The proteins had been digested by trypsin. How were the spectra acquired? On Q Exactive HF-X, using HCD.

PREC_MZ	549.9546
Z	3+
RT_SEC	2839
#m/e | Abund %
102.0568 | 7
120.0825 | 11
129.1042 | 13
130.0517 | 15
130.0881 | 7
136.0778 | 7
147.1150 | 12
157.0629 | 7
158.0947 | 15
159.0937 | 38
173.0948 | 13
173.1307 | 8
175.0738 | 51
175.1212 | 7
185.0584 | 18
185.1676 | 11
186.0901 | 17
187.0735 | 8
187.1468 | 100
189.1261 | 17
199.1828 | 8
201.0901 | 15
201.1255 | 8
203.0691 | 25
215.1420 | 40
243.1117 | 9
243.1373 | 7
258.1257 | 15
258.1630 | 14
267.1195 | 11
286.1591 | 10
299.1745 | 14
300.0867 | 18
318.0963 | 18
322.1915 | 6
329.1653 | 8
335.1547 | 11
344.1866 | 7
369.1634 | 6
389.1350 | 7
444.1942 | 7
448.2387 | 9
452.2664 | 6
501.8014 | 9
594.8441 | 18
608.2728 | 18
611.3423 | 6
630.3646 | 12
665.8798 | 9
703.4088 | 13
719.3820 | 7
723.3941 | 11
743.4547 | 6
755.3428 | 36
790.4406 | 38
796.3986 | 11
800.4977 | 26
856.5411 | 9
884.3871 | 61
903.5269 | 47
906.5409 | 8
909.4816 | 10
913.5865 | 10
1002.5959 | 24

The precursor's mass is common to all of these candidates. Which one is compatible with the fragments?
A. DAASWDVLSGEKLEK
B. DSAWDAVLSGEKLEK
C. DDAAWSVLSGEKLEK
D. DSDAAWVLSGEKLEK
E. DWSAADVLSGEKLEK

D, which is DSDAAWVLSGEKLEK.

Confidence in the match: firm, 99%
Interpreted peaks:
- 102.0568: immonium E
- 129.1042: y1-H2O
- 130.0881: y1-NH3
- 147.1150: y1
- 159.0937: immonium W
- 175.0738: a2
- 185.0584: b2-H2O
- 203.0691: b2
- 300.0867: b3-H2O
- 318.0963: b3
- 329.1653: AAW internal
- 389.1350: b4
- 444.1942: DAAW internal
- 452.2664: y8²⁺
- 501.8014: y9²⁺
- 594.8441: y10²⁺
- 630.3646: y11²⁺
- 665.8798: y12²⁺
- 703.4088: y6
- 723.3941: y13²⁺
- 790.4406: y7
- 903.5269: y8
- 1002.5959: y9
Likely co-fragmented peptide: TLEFC[Carbamidomethyl]IC[Carbamidomethyl]R, charge 2, m/z 549.76; its peaks: y1 175.1212, b2 215.1420, y2 335.1547, b3 344.1866, y3 448.2387, y4 608.2728, y5 755.3428, y6 884.3871